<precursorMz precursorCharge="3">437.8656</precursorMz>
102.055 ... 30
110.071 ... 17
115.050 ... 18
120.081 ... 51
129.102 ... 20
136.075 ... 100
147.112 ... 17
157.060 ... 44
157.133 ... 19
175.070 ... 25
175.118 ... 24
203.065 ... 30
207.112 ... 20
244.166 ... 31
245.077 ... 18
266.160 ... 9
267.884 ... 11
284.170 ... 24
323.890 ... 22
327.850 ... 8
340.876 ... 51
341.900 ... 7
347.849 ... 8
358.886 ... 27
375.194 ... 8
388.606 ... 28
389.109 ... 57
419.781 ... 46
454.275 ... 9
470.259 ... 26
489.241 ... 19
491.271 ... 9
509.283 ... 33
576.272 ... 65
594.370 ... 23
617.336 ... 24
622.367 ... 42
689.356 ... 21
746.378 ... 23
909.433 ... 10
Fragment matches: imm(E) 102.055, imm(H) 110.071, y1-H2O 129.102, imm(Y) 136.075, y1 147.112, a2 175.070, b2 203.065, y2-H2O 266.160, y2 284.170, y4 454.275, y5 617.336, y6 746.378, y7 909.433
Call: SDEAYEYGIHK
Confidence in the match: very strong, 99%
Chemical formula: C58H82N14O21 | Error: -2.2 ppm | Share of listed intensity explained: 32% | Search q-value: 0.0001 | Protein: Pre-mRNA-splicing factor ATP-dependent RNA helicase PRP43 (PRP43, P53131) | Location: 591-601 | Measured neutral mass: 1310.575 Da

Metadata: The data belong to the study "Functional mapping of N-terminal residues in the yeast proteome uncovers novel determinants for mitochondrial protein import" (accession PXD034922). Sample origin: Saccharomyces cerevisiae. Recorded for this sample: strain: BY4741; material: cells; genotype: ARD1-protein A tagged; treatment: bait Ard1p (NatA); extract: IgG affinity purification of translating ribosomes (sel-TRAP). Digestion: trypsin. MS/MS on Q Exactive, fragmentation by HCD.